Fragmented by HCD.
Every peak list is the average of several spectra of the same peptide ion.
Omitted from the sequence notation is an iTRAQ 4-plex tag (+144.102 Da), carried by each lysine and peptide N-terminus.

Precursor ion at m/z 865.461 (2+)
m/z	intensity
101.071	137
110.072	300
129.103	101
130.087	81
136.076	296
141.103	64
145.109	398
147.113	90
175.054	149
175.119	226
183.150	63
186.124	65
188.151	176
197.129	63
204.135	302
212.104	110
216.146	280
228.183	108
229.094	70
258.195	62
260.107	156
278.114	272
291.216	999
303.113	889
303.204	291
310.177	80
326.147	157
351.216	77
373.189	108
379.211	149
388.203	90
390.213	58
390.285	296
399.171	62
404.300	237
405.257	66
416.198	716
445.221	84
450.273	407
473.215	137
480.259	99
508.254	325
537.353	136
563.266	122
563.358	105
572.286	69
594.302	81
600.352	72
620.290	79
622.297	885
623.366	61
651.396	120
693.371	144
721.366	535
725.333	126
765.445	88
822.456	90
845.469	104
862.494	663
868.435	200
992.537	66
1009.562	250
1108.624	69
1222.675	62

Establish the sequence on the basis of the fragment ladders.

The precursor at m/z 865.461, charge 2+, has a neutral mass of 1728.907 Da.

Starting from water plus a proton (19.018), the y series reads from the C-terminus:
y1 291.216: +272.198 = K(+144.10)
y2 390.285: +99.069 = V
y3 537.353: +147.068 = F
y4 651.396: +114.043 = N
y5 765.445: +114.049 = N
y6 862.494: +97.049 = P
y7 1009.562: +147.068 = F
y8 1108.624: +99.062 = V
y9 1222.675: +114.051 = N
The whole peptide (MH+) lies 507.24 above the last y ion, matching an unassigned stretch

b ions: N-terminus first, starting mass one proton (1.007):
b1 216.146: +215.139 = A with the terminal +144.10
b2 379.211: +163.065 = Y
b3 508.254: +129.043 = E
b4 622.297: +114.043 = N
b5 721.366: +99.069 = V
b6 868.435: +147.069 = F

We match the spectrum to AYENVFPNNFVK, calculated mass 1728.908 Da.

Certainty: 99%
Marked peaks: 291.22 y1 +K, 390.29 y2 +V, 537.35 y3 +F, 651.40 y4 +N, 765.45 y5 +N, 862.49 y6 +P, 1009.56 y7 +F, 1108.62 y8 +V, 1222.68 y9 +N, 216.15 b1 +A, 379.21 b2 +Y, 508.25 b3 +E, 622.30 b4 +N, 721.37 b5 +V, 868.44 b6 +F, 845.47 y6-NH3, 992.54 y7-NH3, 188.15 a1, 351.22 a2, 480.26 a3, 594.30 a4, 693.37 a5, 212.10 internal PN, 229.09 internal NN, 326.15 internal PNN, 473.22 internal FPNN, 572.29 internal PNNFV, 136.08 immonium Y, 145.11 cleaved tag